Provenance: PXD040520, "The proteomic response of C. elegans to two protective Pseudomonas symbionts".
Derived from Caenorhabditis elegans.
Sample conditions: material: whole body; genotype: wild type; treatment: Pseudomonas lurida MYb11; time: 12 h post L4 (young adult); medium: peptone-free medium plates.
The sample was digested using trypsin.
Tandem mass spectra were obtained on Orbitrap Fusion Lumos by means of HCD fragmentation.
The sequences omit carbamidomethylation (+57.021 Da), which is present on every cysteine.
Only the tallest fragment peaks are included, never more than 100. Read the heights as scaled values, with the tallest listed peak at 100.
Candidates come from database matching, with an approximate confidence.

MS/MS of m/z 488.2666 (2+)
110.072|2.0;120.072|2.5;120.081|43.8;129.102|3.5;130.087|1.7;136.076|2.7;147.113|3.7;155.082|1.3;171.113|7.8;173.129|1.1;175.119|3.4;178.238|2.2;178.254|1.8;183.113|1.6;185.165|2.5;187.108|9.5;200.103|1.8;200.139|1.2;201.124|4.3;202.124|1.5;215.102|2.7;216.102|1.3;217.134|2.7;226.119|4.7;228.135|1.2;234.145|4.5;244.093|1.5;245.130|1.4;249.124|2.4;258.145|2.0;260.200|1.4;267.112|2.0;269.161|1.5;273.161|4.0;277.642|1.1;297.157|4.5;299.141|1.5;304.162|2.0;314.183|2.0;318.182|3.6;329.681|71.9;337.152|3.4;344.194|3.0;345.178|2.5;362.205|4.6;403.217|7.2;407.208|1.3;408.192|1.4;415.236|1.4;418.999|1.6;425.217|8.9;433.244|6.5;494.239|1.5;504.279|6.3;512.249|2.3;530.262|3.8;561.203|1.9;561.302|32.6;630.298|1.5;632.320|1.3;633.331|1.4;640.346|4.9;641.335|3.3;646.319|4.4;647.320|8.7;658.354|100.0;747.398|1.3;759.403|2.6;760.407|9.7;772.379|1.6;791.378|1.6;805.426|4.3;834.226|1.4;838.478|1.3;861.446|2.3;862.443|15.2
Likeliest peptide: LGFPGAAQSK
Match probability: 0.99
Also possible: none in contention
Chemical formula: C44H70N12O13
Calculated mass: 974.5185 Da
Error: +0.1 ppm
Share of listed intensity explained: 75%
Precursor neutral mass: 974.519 Da
Labelled peaks: 120.081 imm(F) | 129.102 y1-18 | 130.087 y1-17 | 147.113 y1 | 155.082 PG internal | 171.113 b2 | 200.103 AQ internal | 217.134 FP-28 internal | 226.119 PGA internal | 234.145 y2 | 245.130 FP internal | 297.157 PGAA internal | 318.182 b3 | 329.681 y7^2 | 344.194 y3-18 | 345.178 y3-17 | 362.205 y3 | 403.217 y8^2 | 415.236 b4 | 425.217 PGAAQ internal | 433.244 y4 | 504.279 y5 | 512.249 PGAAQS internal | 561.302 y6 | 640.346 y7-18 | 641.335 y7-17 | 658.354 y7 | 805.426 y8 | 862.443 y9